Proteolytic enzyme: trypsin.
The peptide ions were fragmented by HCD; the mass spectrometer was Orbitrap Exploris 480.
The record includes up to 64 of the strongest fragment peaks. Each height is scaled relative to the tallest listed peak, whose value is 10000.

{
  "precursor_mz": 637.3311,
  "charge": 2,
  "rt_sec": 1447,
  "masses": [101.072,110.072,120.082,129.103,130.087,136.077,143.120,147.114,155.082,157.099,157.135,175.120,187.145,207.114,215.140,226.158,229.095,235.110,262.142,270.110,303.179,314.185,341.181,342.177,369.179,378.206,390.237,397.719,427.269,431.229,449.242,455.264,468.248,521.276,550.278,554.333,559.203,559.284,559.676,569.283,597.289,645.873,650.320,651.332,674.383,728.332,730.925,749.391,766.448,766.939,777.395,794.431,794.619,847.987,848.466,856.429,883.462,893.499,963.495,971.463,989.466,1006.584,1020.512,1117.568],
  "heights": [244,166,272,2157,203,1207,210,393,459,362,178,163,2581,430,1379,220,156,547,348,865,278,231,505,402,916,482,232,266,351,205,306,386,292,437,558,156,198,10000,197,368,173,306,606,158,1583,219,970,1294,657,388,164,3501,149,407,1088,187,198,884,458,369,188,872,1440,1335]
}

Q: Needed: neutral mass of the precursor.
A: 1272.648 Da, calculated as (m/z − 1.00728) × 2.

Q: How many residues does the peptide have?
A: It has 12 residues.

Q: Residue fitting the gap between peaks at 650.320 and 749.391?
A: Difference 99.071, in line with valine (V) (residue mass 99.068).

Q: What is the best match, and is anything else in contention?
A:
* GVPGDVVEMKDK [confident, 99%]

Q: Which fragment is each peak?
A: a2 at 129.10 | y1-NH3 at 130.09 | y1 at 147.11 | PG internal at 155.08 | b2 at 157.10 | a3 at 226.16 | y2 at 262.14 | PGD internal at 270.11 | VPGD internal at 369.18 | y3 at 390.24 | PGDVV internal at 468.25 | y4 at 521.28 | y10-H2O²⁺ at 550.28 | y10²⁺ at 559.28 | PGDVVE internal at 597.29 | y5 at 650.32 | y6 at 749.39 | y7 at 848.47 | y8 at 963.50 | y9 at 1020.51 | y10 at 1117.57

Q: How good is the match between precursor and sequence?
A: m/z (calc) = 637.3265; error = +7.3 ppm.

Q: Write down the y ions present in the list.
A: y1, y2, y3, y4, y5, y6, y7, y8, y9 and y10.

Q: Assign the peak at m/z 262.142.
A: m/z 262.142 = y2; the last 2 residues (DK), charge 1+.

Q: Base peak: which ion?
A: Peak m/z 559.284 -> y10²⁺: the last 10 residues (PGDVVEMKDK), charge 2+.